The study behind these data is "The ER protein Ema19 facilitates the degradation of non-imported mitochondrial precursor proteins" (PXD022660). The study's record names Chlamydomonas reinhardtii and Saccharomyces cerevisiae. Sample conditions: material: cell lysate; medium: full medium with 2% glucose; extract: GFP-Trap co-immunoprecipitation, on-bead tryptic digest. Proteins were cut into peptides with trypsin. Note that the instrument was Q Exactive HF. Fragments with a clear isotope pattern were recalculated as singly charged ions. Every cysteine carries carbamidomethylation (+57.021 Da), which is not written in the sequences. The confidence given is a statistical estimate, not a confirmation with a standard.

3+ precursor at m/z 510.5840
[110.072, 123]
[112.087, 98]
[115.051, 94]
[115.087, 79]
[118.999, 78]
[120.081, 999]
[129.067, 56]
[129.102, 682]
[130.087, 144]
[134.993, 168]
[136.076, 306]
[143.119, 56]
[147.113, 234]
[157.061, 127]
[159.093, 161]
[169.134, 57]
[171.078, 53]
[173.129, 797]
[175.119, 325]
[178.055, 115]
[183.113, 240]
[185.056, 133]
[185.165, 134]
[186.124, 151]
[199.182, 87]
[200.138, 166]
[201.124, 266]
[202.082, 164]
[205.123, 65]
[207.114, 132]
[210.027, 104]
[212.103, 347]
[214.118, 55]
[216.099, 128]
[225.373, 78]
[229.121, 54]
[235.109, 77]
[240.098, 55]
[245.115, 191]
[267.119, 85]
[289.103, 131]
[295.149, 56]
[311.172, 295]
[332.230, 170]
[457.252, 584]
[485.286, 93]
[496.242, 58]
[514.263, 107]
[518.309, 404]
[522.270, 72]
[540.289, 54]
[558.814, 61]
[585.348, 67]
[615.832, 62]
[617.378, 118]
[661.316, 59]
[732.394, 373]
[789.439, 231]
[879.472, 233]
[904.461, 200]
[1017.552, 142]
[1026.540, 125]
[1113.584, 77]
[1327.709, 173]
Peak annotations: y1 +K (147.113), y3 +GK (332.230), y4 +W (518.309), y5 +V (617.378), y7 +FD (879.472), y8 +F (1026.540), y9 +S (1113.584), b2 +SN (202.082), y1-H2O (129.102), y1-NH3 (130.087), b2-NH3 (185.056), imm F (120.081), imm W (159.093)
Ranked matches:
#1 SNNTSFFDVWGKK | 0.99
Elemental formula: C70H100N18O21; Calculated mass: 1528.7310 Da; Matched intensity: 32%; Cleavages seen: 8 of 12; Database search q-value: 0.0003; Source protein: ADP-ribosylation factor guanine nucleotide-exchange factor SEC7 (SEC7, P11075); Residues: 1226-1238